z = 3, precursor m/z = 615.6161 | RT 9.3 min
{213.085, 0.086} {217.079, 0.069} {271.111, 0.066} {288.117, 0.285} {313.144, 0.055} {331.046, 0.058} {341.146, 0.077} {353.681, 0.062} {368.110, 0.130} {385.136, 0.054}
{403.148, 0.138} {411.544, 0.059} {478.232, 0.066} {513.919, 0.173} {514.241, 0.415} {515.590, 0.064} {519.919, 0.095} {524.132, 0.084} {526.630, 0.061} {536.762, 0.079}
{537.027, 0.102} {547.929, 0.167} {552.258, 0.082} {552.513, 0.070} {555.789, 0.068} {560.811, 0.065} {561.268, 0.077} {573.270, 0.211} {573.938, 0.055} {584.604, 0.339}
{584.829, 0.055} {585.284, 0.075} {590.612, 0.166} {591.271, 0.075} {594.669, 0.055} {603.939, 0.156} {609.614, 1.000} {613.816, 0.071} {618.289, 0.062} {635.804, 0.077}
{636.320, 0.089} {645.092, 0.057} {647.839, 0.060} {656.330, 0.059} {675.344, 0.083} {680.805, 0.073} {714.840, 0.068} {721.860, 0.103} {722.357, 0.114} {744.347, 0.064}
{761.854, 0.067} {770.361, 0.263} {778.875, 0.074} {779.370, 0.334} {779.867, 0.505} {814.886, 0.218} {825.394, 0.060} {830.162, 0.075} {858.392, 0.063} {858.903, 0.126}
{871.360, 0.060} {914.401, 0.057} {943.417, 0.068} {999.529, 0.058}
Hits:
#1 ESAAQKFQRQHMDPDG (confidence 90%)
Chemical formula: C76H117N25O27S | Monoisotopic mass: 1843.8271 Da | Intensity explained: 41% | Cleavages seen: 6 of 15 | Species: Mus musculus | Precursor neutral mass: 1843.826 Da
Ions assigned: 217.079: b2, 288.117: b3, 341.146: b4-H2O, 385.136: y4-H2O, 403.148: y4, 609.614: precursor-H2O+++, 656.330: b11++, 721.860: b12++, 722.357: b12++ isotope, 770.361: b13-H2O++, 779.370: b13++, 779.867: b13++ isotope, 814.886: y14++, 858.392: y15++

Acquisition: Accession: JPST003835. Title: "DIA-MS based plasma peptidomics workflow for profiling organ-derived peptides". Taxon: Mus musculus. The sample: material: pancreas; extract: endogenous peptide extract. The spectra come from peptides that were not subjected to protease digestion. Instrument for these spectra: timsTOF HT.